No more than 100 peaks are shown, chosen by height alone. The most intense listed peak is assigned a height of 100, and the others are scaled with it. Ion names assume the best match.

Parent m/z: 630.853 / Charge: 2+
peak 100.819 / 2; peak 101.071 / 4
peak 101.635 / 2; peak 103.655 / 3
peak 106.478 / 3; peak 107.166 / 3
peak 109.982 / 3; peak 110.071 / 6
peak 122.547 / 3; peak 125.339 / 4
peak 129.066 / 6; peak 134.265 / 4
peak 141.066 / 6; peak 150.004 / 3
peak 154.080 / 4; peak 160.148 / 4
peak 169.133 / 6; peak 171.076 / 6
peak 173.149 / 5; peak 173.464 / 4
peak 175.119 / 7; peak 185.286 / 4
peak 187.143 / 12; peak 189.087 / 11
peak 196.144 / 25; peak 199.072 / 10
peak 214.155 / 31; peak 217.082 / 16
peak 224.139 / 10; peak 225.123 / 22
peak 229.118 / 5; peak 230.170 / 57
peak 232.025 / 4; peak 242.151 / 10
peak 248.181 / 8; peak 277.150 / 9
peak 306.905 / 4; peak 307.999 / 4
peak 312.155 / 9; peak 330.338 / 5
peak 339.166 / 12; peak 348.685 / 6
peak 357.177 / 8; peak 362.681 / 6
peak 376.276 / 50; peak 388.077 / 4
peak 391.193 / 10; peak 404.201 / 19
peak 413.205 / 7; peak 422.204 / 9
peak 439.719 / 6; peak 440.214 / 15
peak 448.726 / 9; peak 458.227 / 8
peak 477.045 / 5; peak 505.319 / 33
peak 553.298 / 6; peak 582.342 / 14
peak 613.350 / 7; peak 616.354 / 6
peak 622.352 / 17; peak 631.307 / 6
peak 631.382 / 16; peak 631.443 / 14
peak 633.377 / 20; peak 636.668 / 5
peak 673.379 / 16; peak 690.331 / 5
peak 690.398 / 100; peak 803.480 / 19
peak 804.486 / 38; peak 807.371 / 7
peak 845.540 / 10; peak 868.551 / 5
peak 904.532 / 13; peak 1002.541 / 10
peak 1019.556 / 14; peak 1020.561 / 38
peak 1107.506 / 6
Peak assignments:
376.276 y1 +K[+229.1629]
505.319 y2 +E
633.377 y3 +Q
690.398 y4 +G
803.480 y5 +L
904.532 y6 +T
1019.556 y7 +D
242.151 b2 +QL
357.177 b3 +D
458.227 b4 +T
616.354 y3-NH3
673.379 y4-NH3
224.139 b2-H2O
225.123 b2-NH3
339.166 b3-H2O
440.214 b4-H2O
553.298 b5-H2O
101.071 a1
214.155 a2
189.087 int DT-CO
199.072 int DT-H2O
217.082 int DT
229.118 int LD
230.170 cleaved tag
Match: QLDTLGQEK[+229.1629], 0.99
Mods: a TMT 6/10/11-plex tag on K9
Cleavages seen: 7 of 8
Taxon: Canis lupus
Precursor neutral mass: 1259.691 Da
Order not fixed by the main ion series: Q1-L2

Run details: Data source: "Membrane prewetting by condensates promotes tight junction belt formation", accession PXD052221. Taxon: Canis lupus familiaris. APEX2 biotin-phenol labelling, SP3 digestion with trypsin, TMT10plex labelling, high-pH fractionation into 6 fractions, nanoLC on Orbitrap Fusion Lumos, data-dependent acquisition. Sample details: strain: MDCK-II. The proteins underwent trypsin digestion. Instrument | Orbitrap Fusion Lumos.